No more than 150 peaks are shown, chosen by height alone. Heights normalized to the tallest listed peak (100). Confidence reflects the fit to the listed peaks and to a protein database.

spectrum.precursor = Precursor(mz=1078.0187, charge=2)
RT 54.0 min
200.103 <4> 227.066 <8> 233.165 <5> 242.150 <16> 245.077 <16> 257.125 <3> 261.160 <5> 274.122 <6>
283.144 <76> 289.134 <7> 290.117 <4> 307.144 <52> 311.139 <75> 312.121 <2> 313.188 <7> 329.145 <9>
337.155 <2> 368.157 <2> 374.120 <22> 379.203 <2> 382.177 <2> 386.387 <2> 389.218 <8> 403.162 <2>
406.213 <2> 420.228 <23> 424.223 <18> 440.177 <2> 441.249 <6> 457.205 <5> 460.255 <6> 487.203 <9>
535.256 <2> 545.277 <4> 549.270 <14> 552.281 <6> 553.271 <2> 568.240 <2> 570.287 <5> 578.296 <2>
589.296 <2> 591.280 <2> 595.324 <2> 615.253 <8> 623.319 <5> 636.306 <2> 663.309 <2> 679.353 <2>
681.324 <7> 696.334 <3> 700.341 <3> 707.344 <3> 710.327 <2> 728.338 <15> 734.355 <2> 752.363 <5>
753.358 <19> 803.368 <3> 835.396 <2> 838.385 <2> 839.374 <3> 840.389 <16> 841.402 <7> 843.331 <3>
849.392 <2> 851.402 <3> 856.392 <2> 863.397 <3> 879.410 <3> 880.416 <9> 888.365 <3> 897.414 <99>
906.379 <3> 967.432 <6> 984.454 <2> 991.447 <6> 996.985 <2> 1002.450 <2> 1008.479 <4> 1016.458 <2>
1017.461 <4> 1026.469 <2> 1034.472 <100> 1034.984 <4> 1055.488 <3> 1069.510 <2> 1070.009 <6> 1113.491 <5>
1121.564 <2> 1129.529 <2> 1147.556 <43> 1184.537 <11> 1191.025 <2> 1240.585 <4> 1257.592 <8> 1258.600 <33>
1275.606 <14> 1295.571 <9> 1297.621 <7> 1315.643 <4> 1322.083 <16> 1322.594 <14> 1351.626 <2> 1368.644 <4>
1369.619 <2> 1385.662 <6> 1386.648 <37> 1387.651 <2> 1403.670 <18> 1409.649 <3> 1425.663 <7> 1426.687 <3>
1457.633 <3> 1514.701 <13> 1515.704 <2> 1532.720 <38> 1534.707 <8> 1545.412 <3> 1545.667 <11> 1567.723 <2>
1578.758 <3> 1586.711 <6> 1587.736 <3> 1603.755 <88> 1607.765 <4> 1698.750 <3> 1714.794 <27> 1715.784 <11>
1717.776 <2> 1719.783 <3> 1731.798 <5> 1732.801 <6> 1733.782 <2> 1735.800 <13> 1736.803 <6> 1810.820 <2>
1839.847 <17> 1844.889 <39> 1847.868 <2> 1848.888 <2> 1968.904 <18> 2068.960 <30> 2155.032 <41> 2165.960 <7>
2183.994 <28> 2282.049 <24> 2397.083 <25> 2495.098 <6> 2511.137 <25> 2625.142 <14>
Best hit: YFLQAEQQLHGSGFELC[+57.0215]K (prob. 0.99)
Mass error: +1.1 ppm; Matched intensity: 65%; Protein match: Aminopeptidase P family protein (FUT82_13130, A0A0B7GR24); Observed mass: 2154.023 Da
Fragment ions: 307.144 y2, 420.228 y3, 549.270 y4, 696.334 y5, 753.358 y6, 840.389 y7, 897.414 y8, 1034.472 y9, 1147.556 y10, 1275.606 y11, 1403.670 y12, 1532.720 y13, 1603.755 y14, 1731.798 y15, 1844.889 y16, 311.139 b2, 424.223 b3, 552.281 b4, 623.319 b5, 752.363 b6, 880.416 b7, 1008.479 b8, 1121.564 b9, 1315.643 b11, 1735.800 b15, 289.134 y2-H2O, 290.117 y2-NH3, 879.410 y8-H2O, 1016.458 y9-H2O, 1257.592 y11-H2O, 1386.648 y12-NH3, 1514.701 y13-H2O, 1586.711 y14-NH3, 1714.794 y15-NH3, 406.213 b3-H2O, 535.256 b4-NH3, 734.355 b6-H2O, 863.397 b7-NH3, 991.447 b8-NH3, 1297.621 b11-H2O, 1385.662 b12-NH3, 283.144 a2, 595.324 a5, 1069.510 precursor-NH3(2+), 2155.032 precursor, 200.103 int. QA, 233.165 int. FL-CO, 242.150 int. LQ, 257.125 int. QQ, 261.160 int. FL, 274.122 int. LC[+57.0215], 313.188 int. LQA, 329.145 int. QAE, 389.218 int. FLQ, 403.162 int. ELC[+57.0215], 457.205 int. QAEQ, 460.255 int. FLQA, 1387.651 y12-NH3 M+1, 1515.704 y13-H2O M+1, 1715.784 y15-NH3 M+1, 1732.801 y15 M+1, 1736.803 b15 M+1

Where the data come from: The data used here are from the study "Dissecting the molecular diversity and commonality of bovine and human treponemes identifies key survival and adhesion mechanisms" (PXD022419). Sample details: organism: Treponema phagedenis; material: cell pellet. Digestion enzyme: trypsin. Data acquired on Q Exactive.